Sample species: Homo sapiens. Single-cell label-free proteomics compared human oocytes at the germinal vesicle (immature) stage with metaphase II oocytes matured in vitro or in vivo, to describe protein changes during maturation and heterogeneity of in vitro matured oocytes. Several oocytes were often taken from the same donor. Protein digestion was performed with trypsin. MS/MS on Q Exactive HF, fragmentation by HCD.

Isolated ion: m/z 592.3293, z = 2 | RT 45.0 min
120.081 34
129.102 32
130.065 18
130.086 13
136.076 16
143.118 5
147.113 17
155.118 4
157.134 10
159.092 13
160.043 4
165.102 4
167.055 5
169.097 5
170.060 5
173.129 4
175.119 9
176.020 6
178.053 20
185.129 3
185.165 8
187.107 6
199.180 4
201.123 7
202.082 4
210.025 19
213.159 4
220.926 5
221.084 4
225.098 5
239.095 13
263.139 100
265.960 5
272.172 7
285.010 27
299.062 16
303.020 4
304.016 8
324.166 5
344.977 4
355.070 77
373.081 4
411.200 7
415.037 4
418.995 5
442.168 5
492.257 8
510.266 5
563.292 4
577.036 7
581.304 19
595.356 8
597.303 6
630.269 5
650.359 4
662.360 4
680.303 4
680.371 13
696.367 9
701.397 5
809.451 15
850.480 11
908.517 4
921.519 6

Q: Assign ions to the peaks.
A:
ion	m/z
Imm-F	120.081
b2-H2O	169.097
b2	187.107
y2	263.139
b3	324.166
b4	411.200
b5-H2O	492.257
b5	510.266
b6-H2O	563.292
b6	581.304
b7-H2O	662.360
b7	680.371
b9	850.480
b10	921.519

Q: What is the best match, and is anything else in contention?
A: SVHSVAVIGAPF
Match confidence: near certain